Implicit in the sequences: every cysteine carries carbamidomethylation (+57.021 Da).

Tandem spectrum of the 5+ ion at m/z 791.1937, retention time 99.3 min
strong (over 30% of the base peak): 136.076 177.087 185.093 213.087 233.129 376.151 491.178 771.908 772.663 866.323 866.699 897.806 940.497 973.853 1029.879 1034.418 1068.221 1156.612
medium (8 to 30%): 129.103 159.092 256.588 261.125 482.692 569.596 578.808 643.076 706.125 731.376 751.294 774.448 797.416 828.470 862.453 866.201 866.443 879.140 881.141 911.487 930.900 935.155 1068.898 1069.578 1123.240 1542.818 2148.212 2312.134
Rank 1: DPYDPYDPAVQGAVLREHTDAVWSLSSAHGRLLSASA
Reliability: 0.90
Modifications: none
Molecular formula: C174H263N49O57
Precursor mass error: +3.4 ppm
Intensity explained: 57%
Bonds covered: 13 of 36
Observed mass: 3950.932 Da
Matched peaks:
136.076	immonium Y
159.092	immonium W
177.087	y2
185.093	a2
213.087	b2
233.129	internal PY-CO
261.125	internal PY
376.151	b3
491.178	b4
578.808	y12^2+
751.294	b6
771.908	y15^2+
774.448	y8
866.323	b7
897.806	y26^3+
940.497	y27^3+
1034.418	b9
1069.578	y11
1156.612	y12
1542.818	y15

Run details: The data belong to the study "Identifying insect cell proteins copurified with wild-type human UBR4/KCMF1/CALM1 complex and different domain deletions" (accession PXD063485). The sample analysed here came from Trichoplusia ni. Sample details: strain: High Five cells; material: purified recombinant human UBR4/KCMF1/CALM1 complex with copurified insect proteins; extract: HisTrap affinity and size-exclusion purification. Cleavage enzyme: Asp-N. Fragmentation was carried out by HCD, with Orbitrap Exploris 480 as the instrument.